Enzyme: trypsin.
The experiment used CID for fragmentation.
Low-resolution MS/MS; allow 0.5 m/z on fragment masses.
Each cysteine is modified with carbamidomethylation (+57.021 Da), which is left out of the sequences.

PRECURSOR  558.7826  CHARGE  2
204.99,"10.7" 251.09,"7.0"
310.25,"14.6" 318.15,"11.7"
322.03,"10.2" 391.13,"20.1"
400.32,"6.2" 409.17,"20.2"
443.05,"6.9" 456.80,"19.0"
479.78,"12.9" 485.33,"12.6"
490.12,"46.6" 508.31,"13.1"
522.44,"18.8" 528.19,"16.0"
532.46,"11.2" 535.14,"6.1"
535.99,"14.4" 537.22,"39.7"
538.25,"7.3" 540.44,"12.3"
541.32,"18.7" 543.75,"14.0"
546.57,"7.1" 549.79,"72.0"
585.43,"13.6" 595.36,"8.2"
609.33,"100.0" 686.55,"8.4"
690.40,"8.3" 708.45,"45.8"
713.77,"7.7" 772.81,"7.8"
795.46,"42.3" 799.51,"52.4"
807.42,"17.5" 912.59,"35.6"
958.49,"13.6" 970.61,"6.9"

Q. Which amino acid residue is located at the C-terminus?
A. Lysine, i.e. K.

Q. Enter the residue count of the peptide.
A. It contains 9 residues.

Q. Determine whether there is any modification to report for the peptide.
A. Yes. To report: carbamylation on the N-terminus.

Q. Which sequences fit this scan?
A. {"[+43.0058]-DYSVSLVYK": 0.85, "none of these": 0.15}

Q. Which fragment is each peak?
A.
m/z 310.25: y2
m/z 322.03: b2
m/z 391.13: b3-H2O
m/z 409.17: b3 or y3
m/z 479.78: y8++
m/z 490.12: b4-H2O
m/z 508.31: b4
m/z 522.44: y4
m/z 549.79: precursor-H2O++
m/z 595.36: b5
m/z 609.33: y5
m/z 690.40: b6-H2O or y6-H2O
m/z 708.45: y6
m/z 795.46: y7
m/z 807.42: b7
m/z 958.49: y8
m/z 970.61: b8